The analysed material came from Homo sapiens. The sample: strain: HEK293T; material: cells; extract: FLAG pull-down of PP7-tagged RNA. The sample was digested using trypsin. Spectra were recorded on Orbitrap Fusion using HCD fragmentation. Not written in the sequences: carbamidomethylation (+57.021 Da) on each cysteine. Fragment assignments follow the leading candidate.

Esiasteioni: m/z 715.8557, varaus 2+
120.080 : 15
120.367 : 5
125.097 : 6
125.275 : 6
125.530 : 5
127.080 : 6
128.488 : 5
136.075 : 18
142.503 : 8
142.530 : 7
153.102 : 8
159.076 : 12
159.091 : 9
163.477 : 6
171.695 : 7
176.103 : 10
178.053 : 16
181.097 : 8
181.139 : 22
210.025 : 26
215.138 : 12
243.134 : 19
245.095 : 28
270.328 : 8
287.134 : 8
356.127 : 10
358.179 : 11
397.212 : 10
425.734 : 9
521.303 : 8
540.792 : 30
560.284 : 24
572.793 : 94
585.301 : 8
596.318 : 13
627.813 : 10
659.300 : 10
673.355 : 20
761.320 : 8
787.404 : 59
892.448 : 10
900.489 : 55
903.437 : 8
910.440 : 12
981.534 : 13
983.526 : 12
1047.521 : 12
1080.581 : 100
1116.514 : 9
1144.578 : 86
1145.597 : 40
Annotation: {"181.139": "y1", "397.212": "y3", "560.284": "y4", "673.355": "y5", "787.404": "y6", "900.489": "y7", "1047.521": "y8", "1144.578": "y9", "572.793": "y9++", "159.076": "b2", "287.134": "b3", "983.526": "y8-CH4SO", "1080.581": "y9-CH4SO", "540.792": "y9-CH4SO++", "627.813": "y10-H2O++", "245.095": "int. PM(+15.99)", "358.179": "int. PM(+15.99)I", "136.075": "imm. Y"}
Putative peptide: TGQPM(+15.99)INLYTDR(+6.02)
Match confidence: high, 99%
Molecular formula: C54[13C]6H97N17O21S
Monoisotopic mass: 1429.6967 Da
Matched intensity: 64%